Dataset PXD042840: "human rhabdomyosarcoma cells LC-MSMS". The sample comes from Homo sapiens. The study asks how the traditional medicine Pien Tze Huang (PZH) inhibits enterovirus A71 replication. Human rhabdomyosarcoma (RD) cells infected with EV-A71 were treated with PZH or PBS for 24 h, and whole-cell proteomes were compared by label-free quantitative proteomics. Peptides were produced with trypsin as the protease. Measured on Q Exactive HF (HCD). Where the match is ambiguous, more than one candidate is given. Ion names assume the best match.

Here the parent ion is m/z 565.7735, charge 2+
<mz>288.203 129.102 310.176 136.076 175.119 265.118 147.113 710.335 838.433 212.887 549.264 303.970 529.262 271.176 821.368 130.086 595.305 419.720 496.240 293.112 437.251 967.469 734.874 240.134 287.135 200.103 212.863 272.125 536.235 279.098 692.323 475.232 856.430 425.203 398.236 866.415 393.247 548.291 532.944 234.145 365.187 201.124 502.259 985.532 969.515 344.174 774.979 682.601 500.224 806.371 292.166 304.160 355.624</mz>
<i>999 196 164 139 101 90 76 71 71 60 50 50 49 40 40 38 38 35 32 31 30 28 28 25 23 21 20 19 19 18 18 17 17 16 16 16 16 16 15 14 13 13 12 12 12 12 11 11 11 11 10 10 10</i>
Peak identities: 129.102 is y1-H2O; 130.086 is y1-NH3; 136.076 is immonium Y; 147.113 is y1; 265.118 is a2; 292.166 is y2-H2O; 293.112 is b2; 310.176 is y2; 419.720 is y7²⁺; 425.203 is y3; 475.232 is y8-H2O²⁺; 496.240 is y4; 536.235 is b4; 595.305 is y5; 692.323 is y6-H2O; 710.335 is y6; 821.368 is b7; 838.433 is y7; 967.469 is y8
Top hit: YEKDVADYK (prob. 99%)
Modifications: none | Molecular formula: C51H75N11O18 | Monoisotopic mass: 1129.5292 Da | Error: +2.9 ppm | From protein: High mobility group protein B3 (HMGB3, O15347) | Position in protein: 153-161 | Residues the ladder does not order: none